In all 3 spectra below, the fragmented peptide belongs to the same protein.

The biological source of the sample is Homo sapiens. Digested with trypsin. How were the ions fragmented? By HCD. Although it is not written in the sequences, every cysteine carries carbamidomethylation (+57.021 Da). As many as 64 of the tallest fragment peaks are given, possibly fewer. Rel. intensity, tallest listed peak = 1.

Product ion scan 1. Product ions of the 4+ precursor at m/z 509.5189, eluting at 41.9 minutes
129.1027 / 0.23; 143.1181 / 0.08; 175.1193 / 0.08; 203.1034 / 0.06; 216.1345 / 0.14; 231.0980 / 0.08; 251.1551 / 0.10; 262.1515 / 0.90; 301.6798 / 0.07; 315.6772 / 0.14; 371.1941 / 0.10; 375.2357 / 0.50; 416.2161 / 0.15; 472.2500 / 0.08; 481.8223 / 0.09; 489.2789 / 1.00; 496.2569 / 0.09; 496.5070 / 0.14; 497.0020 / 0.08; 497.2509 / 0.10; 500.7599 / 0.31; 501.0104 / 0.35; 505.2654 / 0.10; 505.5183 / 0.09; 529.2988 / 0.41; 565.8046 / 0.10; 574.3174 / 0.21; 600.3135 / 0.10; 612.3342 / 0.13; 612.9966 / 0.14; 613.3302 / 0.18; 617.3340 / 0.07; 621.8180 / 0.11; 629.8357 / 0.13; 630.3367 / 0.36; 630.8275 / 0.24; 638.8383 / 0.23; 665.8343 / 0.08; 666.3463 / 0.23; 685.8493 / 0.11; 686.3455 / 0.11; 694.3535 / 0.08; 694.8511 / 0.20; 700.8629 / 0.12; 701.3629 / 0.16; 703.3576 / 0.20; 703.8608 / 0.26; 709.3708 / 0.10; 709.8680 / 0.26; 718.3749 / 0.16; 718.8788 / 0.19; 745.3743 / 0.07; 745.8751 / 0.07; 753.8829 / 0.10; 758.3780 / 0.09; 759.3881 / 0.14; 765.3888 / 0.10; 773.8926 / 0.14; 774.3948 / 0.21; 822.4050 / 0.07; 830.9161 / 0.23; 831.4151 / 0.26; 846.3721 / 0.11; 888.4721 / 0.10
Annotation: 175.1193 -> y(1), 262.1515 -> y(2), 375.2357 -> y(3), 489.2789 -> y(4), 617.3340 -> y(5), 574.3174 -> y(10)^2, 638.8383 -> y(11)^2, 703.3576 -> y(12)^2, 753.8829 -> y(13)^2, 216.1345 -> b(2), 416.2161 -> b(4), 529.2988 -> b(5), 315.6772 -> b(6)^2, 759.3881 -> b(7), 630.8275 -> b(11)^2, 666.3463 -> b(12)^2, 709.8680 -> b(13)^2, 773.8926 -> b(14)^2, 830.9161 -> b(15)^2, 472.2500 -> y(4)-17, 600.3135 -> y(5)-17, 758.3780 -> y(7)-17, 565.8046 -> y(10)-17^2, 629.8357 -> y(11)-18^2, 694.3535 -> y(12)-18^2, 694.8511 -> y(12)-17^2, 745.3743 -> y(13)-17^2, 612.3342 -> b(6)-18, 371.1941 -> b(7)-18^2, 621.8180 -> b(11)-18^2, 700.8629 -> b(13)-18^2, 822.4050 -> b(15)-17^2, 505.2654 -> precursor-17^4, 203.1034 -> int. TE-28, 231.0980 -> int. TE, 505.5183 -> precursor-17^4 M+1, 701.3629 -> b(13)-18^2 M+1, 703.8608 -> y(12)^2 M+1, 745.8751 -> y(13)-17^2 M+1, 774.3948 -> b(14)^2 M+1, 831.4151 -> b(15)^2 M+1
Call: SKEALTEEMKLASQNISR 0.99

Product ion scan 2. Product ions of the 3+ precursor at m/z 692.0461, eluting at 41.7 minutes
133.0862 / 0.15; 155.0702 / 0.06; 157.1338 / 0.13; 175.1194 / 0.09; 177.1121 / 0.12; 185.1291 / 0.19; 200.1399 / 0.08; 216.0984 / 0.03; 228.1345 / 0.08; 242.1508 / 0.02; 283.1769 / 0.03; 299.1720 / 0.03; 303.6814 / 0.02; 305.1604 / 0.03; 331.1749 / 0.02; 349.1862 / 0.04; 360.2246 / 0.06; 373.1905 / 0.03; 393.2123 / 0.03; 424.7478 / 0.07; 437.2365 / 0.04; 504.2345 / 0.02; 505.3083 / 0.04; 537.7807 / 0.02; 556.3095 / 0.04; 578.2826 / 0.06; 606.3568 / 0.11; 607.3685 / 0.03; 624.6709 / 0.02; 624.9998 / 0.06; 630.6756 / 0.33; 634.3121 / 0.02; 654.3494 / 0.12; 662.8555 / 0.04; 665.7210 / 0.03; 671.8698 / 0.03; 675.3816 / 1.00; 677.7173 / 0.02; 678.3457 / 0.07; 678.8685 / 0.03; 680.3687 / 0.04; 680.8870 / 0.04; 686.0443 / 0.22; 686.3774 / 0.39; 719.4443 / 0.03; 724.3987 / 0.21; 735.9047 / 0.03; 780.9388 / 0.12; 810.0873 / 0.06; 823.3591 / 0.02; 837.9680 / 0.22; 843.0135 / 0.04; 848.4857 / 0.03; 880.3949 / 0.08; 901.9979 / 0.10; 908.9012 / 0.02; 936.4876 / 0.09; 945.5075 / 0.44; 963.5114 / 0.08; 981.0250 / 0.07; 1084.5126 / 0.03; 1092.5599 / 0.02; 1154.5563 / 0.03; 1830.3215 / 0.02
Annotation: 175.1194 -> y(1), 505.3083 -> y(4), 606.3568 -> y(5), 303.6814 -> y(5)^2, 719.4443 -> y(6), 360.2246 -> y(6)^2, 848.4857 -> y(7), 424.7478 -> y(7)^2, 963.5114 -> y(8), 680.8870 -> y(11)^2, 724.3987 -> y(12)^2, 780.9388 -> y(13)^2, 837.9680 -> y(14)^2, 901.9979 -> y(15)^2, 945.5075 -> y(16)^2, 630.6756 -> y(16)^3, 981.0250 -> y(17)^2, 654.3494 -> y(17)^3, 185.1291 -> b(2), 556.3095 -> b(10)^2, 678.3457 -> b(12)^2, 537.7807 -> y(9)-17^2, 671.8698 -> y(11)-18^2, 936.4876 -> y(16)-18^2, 157.1338 -> a(2), 686.0443 -> precursor-18^3, 686.3774 -> precursor-17^3, 200.1399 -> int. NI-28, 216.0984 -> int. SQ, 228.1345 -> int. NI, 242.1508 -> int. LQ
Call: LASQNISRLQDELTTTKR 0.99

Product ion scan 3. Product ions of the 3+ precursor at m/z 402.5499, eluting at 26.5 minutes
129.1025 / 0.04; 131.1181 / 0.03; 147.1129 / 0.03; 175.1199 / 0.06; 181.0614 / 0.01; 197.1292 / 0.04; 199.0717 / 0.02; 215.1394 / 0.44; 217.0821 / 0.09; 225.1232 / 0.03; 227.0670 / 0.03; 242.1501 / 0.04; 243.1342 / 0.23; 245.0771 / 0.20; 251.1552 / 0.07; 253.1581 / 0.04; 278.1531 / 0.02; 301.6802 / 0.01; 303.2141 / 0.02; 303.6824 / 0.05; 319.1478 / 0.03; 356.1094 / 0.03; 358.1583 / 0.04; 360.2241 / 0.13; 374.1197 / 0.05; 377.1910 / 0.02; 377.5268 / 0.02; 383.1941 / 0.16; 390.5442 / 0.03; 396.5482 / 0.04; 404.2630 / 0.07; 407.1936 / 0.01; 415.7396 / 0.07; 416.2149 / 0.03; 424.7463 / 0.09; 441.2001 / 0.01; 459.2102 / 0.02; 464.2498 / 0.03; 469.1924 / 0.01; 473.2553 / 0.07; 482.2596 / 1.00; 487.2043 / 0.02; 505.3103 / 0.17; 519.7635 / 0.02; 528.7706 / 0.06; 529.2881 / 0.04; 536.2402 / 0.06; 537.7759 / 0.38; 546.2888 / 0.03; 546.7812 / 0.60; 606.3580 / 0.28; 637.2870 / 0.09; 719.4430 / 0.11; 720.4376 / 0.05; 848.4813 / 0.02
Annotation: 175.1199 -> y(1), 303.2141 -> y(2), 404.2630 -> y(3), 505.3103 -> y(4), 253.1581 -> y(4)^2, 606.3580 -> y(5), 303.6824 -> y(5)^2, 719.4430 -> y(6), 360.2241 -> y(6)^2, 848.4813 -> y(7), 424.7463 -> y(7)^2, 482.2596 -> y(8)^2, 546.7812 -> y(9)^2, 243.1342 -> b(2), 358.1583 -> b(3), 487.2043 -> b(4), 415.7396 -> y(7)-18^2, 473.2553 -> y(8)-18^2, 537.7759 -> y(9)-18^2, 225.1232 -> b(2)-18, 469.1924 -> b(4)-18, 215.1394 -> a(2), 459.2102 -> a(4), 396.5482 -> precursor-18^3, 217.0821 -> int. Q(deam)D-28, 245.0771 -> int. Q(deam)D, 356.1094 -> int. Q(deam)DE-18, 374.1197 -> int. Q(deam)DE
Call: LQ(deam)DELTTTKR 0.99

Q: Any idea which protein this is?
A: Protein phosphatase 1 regulatory subunit 21 (PPP1R21, Q6ZMI0).

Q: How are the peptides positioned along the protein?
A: SKEALTEEMKLASQNISR (709-726), LASQNISRLQDELTTTKR (719-736), LQDELTTTKR (727-736).

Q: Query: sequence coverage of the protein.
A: 4% coverage, from 28 of 780 residues.